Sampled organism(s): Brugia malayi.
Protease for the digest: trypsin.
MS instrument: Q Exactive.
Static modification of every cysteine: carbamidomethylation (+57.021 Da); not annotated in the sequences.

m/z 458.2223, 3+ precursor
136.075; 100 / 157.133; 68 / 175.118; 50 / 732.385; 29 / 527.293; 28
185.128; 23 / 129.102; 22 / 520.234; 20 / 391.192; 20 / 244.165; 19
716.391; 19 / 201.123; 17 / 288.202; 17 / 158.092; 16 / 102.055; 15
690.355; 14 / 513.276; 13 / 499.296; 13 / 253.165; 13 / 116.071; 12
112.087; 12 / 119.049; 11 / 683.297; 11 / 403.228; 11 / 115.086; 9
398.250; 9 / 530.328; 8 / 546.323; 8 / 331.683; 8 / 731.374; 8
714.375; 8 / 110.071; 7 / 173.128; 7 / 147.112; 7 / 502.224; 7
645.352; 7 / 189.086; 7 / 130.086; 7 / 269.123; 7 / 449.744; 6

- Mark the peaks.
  {"imm(E)": 102.055, "imm(R-NH3)": 112.087, "imm(Y)": 136.075, "y1-NH3": 158.092, "y1": 175.118, "b2-NH3": 253.165, "y3": 391.192, "b3": 398.250, "a4": 499.296, "y4-H2O": 502.224, "y4": 520.234, "b4": 527.293, "y5": 683.297, "b5": 690.355}

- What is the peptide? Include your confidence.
  1) IRQEYYESER (prob. 0.99)

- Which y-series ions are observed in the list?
  y1, y3, y4 and y5.

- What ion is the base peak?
  What appears at m/z 136.075 is imm(Y), namely the immonium ion of tyrosine.

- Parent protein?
  Enteropeptidase, putative (Bm7915, A0A4E9FDH0), residues 1082 to 1091.

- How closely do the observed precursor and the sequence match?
  Theoretical m/z = 458.2212, thus error = +2.3 ppm.